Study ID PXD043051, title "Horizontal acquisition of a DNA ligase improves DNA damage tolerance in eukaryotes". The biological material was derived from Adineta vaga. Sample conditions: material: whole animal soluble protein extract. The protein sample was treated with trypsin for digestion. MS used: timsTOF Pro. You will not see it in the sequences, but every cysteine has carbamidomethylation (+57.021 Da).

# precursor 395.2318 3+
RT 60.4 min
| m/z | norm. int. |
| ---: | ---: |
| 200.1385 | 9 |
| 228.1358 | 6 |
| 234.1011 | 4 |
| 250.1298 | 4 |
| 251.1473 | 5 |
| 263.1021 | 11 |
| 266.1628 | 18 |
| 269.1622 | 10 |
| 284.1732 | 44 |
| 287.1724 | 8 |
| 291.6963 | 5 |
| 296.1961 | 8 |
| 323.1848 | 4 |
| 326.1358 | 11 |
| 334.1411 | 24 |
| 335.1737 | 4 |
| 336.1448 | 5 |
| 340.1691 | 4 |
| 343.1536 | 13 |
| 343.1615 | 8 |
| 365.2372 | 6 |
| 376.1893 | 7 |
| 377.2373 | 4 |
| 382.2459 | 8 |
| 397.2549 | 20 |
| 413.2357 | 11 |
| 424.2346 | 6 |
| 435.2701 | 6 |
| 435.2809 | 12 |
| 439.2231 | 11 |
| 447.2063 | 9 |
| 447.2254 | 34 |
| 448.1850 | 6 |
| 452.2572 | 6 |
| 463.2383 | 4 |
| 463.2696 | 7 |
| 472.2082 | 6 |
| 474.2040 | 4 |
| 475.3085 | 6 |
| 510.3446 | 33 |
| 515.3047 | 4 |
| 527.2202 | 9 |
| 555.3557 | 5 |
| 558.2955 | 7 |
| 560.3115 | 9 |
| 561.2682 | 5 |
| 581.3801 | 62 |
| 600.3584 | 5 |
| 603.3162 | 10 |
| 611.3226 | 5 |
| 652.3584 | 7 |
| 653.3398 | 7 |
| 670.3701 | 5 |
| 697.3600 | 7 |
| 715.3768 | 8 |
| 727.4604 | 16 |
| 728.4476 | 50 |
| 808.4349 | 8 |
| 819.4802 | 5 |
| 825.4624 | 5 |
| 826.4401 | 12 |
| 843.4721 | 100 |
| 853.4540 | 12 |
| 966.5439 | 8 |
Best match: LNIDFALIHK (0.99)
Mods: none
Molecular formula: C56H90N14O14
Precursor mass error: -2.1 ppm
Matched intensity: 61%
Cleavages seen: 7 of 9
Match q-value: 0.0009
Precursor neutral mass: 1182.674 Da
Annotation: 284.1732 is y2, 397.2549 is y3, 510.3446 is y4, 581.3801 is y5, 728.4476 is y6, 843.4721 is y7, 228.1358 is b2, 603.3162 is b5, 266.1628 is y2-18, 825.4624 is y7-18, 826.4401 is y7-17, 413.2357 is y7-18(2+), 439.2231 is b4-17, 200.1385 is a2, 263.1021 is int. DF, 334.1411 is int. DFA, 343.1615 is int. NID, 376.1893 is int. IDF, 435.2701 is int. ALIH, 447.2254 is int. IDFA